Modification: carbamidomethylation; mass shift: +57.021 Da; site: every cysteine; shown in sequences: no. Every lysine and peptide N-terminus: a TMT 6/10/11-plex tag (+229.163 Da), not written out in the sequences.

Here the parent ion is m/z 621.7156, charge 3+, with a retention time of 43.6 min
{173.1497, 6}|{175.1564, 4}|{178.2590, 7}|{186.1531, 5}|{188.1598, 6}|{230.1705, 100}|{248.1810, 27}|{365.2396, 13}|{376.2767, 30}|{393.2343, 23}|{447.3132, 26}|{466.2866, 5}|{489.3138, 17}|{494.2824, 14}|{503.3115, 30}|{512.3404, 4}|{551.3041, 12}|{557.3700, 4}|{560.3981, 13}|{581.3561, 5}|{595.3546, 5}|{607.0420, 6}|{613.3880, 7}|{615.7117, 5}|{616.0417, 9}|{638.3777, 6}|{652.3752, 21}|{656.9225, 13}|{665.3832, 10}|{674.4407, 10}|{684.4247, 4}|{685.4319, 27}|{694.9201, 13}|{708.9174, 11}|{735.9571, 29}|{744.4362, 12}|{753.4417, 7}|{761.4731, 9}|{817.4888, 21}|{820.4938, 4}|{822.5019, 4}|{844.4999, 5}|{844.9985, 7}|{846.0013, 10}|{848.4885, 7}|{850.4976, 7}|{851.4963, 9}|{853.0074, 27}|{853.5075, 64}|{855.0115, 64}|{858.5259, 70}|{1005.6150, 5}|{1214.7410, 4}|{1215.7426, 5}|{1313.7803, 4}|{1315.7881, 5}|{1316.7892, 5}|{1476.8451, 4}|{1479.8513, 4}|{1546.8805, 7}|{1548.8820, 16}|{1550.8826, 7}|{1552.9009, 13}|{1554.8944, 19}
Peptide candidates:
- YTGPKPSNLAK (prob. 0.99)
Modified residues: only the fixed ones
Formula: C77[13C]12H146N17[15N]3O22
Calculated monoisotopic mass: 1862.1234 Da
Precursor mass error: +0.8 ppm
Matched intensity: 54%
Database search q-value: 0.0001
Source protein: UDP-glucuronosyltransferase (LOC100755423, G3IET7)
Organism: Cricetulus griseus
Peak identities:
ion	m/z
intact tag	230.1705
y6	858.5259
b5²⁺	503.3115
y1	376.2767
y10²⁺	735.9571
y9²⁺	685.4319
y2	447.3132
b1	393.2343
b8²⁺	652.3752
b2	494.2824
y8²⁺	656.9225
a1	365.2396
y3	560.3981
b10²⁺	744.4362
b3	551.3041
b9²⁺	708.9174
y4	674.4407
precursor-NH3³⁺	616.0417
y5	761.4731
int PKPSN	753.4417
int TGPK	613.3880
b5	1005.6150
precursor-H2O³⁺	615.7117
b7²⁺	595.3546
a2	466.2866
int GPK	512.3404

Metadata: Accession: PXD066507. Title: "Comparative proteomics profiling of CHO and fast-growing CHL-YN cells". Organism(s): Cricetulus griseus. The study compares the proteomes of antibody-producing Chinese hamster lung (CHL-YN) cells, antibody-producing CHO-K1 cells and Chinese hamster lung tissue. The aim is to find which features of the fast-growing CHL-YN host come from the tissue and which are unique to the cell line. Biological triplicates of each group were TMT10plex-labelled, pooled and fractionated into 24 fractions, so each run holds all groups. Conditions of this sample: tmt channels: CHO-K1-IgG cells, CHL-YN-IgG cells, lung tissue (triplicates); fraction: 24. Protease used: trypsin. Recorded with HCD fragmentation (instrument: Orbitrap Fusion Lumos).